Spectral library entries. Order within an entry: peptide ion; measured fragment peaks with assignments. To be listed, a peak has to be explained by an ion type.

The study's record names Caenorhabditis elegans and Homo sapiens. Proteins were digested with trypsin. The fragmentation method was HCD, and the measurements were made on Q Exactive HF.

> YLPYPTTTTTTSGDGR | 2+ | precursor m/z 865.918
1. ion 136.076: 33 "immonium Y"
2. ion 158.092: 2 "y1-NH3"
3. ion 171.113: 10 "int. PT-CO"
4. ion 175.120: 10 "y1"
5. ion 181.097: 3 "int. PT-H2O"
6. ion 199.108: 11 "int. PT"
7. ion 211.144: 4 "int. LP"
8. ion 232.141: 30 "y2"
9. ion 233.128: 77 "int. PY-CO"
10. ion 249.160: 30 "a2"
11. ion 261.124: 30 "int. PY"
12. ion 277.155: 19 "b2"
13. ion 282.146: 7 "int. PTT-H2O"
14. ion 300.158: 2 "int. PTT"
15. ion 374.213: 7 "b3"
16. ion 404.188: 2 "y4"
17. ion 491.221: 5 "y5"
18. ion 502.253: 3 "int. PTTTT"
19. ion 588.779: 5 "y12-H2O++"
20. ion 592.268: 10 "y6"
21. ion 597.784: 44 "y12++"
22. ion 661.319: 2 "int. PYPTTT"
23. ion 679.317: 12 "y13++"
24. ion 693.312: 11 "y7"
25. ion 727.837: 4 "y14++"
26. ion 794.366: 14 "y8"
27. ion 895.416: 15 "y9"
28. ion 996.463: 20 "y10"
29. ion 1097.506: 16 "y11"
30. ion 1176.536: 5 "y12-H2O"
31. ion 1194.559: 100 "y12"
32. ion 1357.629: 12 "y13"
33. ion 1454.676: 24 "y14"
Confidence: secure, 99%

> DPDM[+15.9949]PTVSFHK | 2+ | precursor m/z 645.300
1. ion 110.072: 95 "immonium H"
2. ion 120.081: 29 "immonium F"
3. ion 129.103: 89 "y1-H2O"
4. ion 130.086: 47 "y1-NH3"
5. ion 147.113: 100 "y1"
6. ion 185.093: 43 "a2"
7. ion 213.088: 50 "b2"
8. ion 266.162: 15 "y2-H2O"
9. ion 284.170: 29 "y2"
10. ion 310.104: 25 "b3-H2O"
11. ion 328.114: 55 "b3"
12. ion 518.273: 17 "y4"
13. ion 815.446: 58 "y7"
Confidence: secure, 98%

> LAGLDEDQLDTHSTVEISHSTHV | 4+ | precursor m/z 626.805
1. ion 185.129: 100 "b2"
2. ion 242.150: 69 "b3"
3. ion 255.145: 54 "y2"
4. ion 286.140: 42 "int. GLD"
5. ion 290.645: 14 "y5++"
6. ion 334.161: 14 "y6++"
7. ion 356.190: 21 "y3"
8. ion 357.178: 19 "int. DQL"
9. ion 360.104: 15 "int. DED"
10. ion 443.224: 27 "y4"
11. ion 580.287: 23 "y5"
12. ion 667.320: 61 "y6"
13. ion 717.851: 15 "y13++"
14. ion 775.370: 31 "y14++"
15. ion 831.904: 22 "y15++"
16. ion 887.430: 25 "y16-NH3++"
17. ion 909.441: 29 "y8"
18. ion 953.448: 25 "y17++"
19. ion 1009.467: 17 "y18-NH3++"
20. ion 1017.962: 16 "y18++"
21. ion 1075.486: 21 "y19++"
22. ion 1196.604: 24 "y11"
Confidence: secure, 99%

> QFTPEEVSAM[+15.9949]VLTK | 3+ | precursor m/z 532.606
1. ion 120.081: 100 "immonium F"
2. ion 129.103: 34 "y1-H2O"
3. ion 130.086: 26 "y1-NH3"
4. ion 131.082: 14 "int. SA-CO"
5. ion 147.113: 48 "y1"
6. ion 159.076: 16 "int. SA"
7. ion 159.113: 11 "int. VS-CO"
8. ion 169.097: 11 "int. VS-H2O"
9. ion 171.112: 11 "int. TP-CO"
10. ion 187.108: 12 "int. VS"
11. ion 187.145: 18 "int. LT-CO"
12. ion 199.108: 22 "int. TP"
13. ion 215.139: 17 "int. LT"
14. ion 219.079: 9 "int. AM[+15.9949]"
15. ion 227.103: 51 "int. PE"
16. ion 248.162: 35 "y2"
17. ion 276.133: 31 "b2"
18. ion 306.112: 26 "int. SAM[+15.9949]"
19. ion 310.140: 9 "int. TPE-H2O"
20. ion 318.149: 12 "int. AM[+15.9949]V"
21. ion 328.151: 14 "int. TPE"
22. ion 356.146: 54 "int. PEE"
23. ion 359.172: 28 "b3-H2O"
24. ion 361.243: 27 "y3"
25. ion 377.183: 46 "b3"
26. ion 405.179: 22 "int. VSAM[+15.9949]"
27. ion 460.314: 20 "y4"
28. ion 543.349: 10 "y5-CH4SO"
29. ion 585.263: 20 "b5-H2O"
30. ion 603.273: 11 "b5"
31. ion 607.351: 16 "y5"
32. ion 614.392: 18 "y6-CH4SO"
33. ion 678.388: 18 "y6"
34. ion 701.421: 44 "y7-CH4SO"
35. ion 714.309: 24 "b6-H2O"
36. ion 732.323: 23 "b6"
37. ion 765.420: 59 "y7"
Confidence: secure, 99%

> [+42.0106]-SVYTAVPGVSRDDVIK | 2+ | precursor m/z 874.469
1. ion 129.103: 16 "y1-H2O"
2. ion 130.086: 14 "y1-NH3"
3. ion 136.076: 50 "immonium Y"
4. ion 143.118: 5 "int. AV-CO"
5. ion 147.113: 25 "y1"
6. ion 169.097: 6 "int. VS-H2O"
7. ion 171.113: 5 "int. AV"
8. ion 187.107: 4 "int. VS"
9. ion 201.123: 8 "a2"
10. ion 211.108: 18 "b2-H2O"
11. ion 229.119: 17 "b2"
12. ion 247.107: 9 "int. YT-H2O"
13. ion 260.197: 7 "y2"
14. ion 265.118: 6 "int. YT"
15. ion 364.185: 9 "a3"
16. ion 392.181: 17 "b3"
17. ion 475.219: 58 "b4-H2O"
18. ion 493.229: 18 "b4"
19. ion 543.300: 17 "y10++"
20. ion 546.257: 63 "b5-H2O"
21. ion 564.267: 8 "b5"
22. ion 592.837: 5 "y11++"
23. ion 1067.587: 5 "y10-H2O"
24. ion 1068.562: 7 "y10-NH3"
25. ion 1085.595: 100 "y10"
26. ion 1184.658: 12 "y11"
27. ion 1255.705: 13 "y12"
28. ion 1356.747: 11 "y13"
Confidence: secure, 99%